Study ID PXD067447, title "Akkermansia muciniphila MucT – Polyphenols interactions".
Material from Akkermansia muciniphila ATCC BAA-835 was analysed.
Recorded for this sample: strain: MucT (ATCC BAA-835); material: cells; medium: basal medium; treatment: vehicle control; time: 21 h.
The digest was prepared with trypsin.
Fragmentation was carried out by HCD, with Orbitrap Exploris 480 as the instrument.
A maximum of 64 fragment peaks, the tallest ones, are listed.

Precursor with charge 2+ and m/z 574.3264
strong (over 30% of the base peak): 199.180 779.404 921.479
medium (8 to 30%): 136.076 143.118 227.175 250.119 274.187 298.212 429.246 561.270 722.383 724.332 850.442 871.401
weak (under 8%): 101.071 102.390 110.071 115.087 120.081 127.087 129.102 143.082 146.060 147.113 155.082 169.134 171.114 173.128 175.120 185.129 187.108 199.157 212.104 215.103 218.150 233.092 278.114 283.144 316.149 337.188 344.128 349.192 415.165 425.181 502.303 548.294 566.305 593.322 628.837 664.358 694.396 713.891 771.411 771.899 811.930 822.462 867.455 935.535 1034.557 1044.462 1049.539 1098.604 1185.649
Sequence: IIAAGGYIDVR [0.99]
Mods: none
Molecular formula: C52H86N14O15
Precursor error: -1.3 ppm
Backbone bonds with an ion: 8 of 10
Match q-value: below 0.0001
Protein match: 4Fe-4S ferredoxin iron-sulfur binding domain protein (Amuc_0984, B2UQS8)
Order not shown by the fragments: G6-Y7, I8-D9
Labelled peaks:
mz,ion
175.12,y1 +R
274.19,y2 +V
502.30,y4 +ID
722.38,y6 +GY
779.40,y7 +G
850.44,y8 +A
921.48,y9 +A
1034.56,y10 +I
227.18,b2 +II
298.21,b3 +A
199.18,a2
115.09,int(AA-CO)
143.08,int(AA)
185.13,int(IA)
187.11,int(DV-CO)
215.10,int(DV)
278.11,int(GGY)
136.08,Imm-Y
Probably mixed in: AVQGPVTVDVAASYLQKHPNAK [z=4] - y1 147.11, b2 171.11, y2 218.15, y4 429.25, y5 566.31, y6 694.40, y7 822.46, b9 867.46, y9 1098.60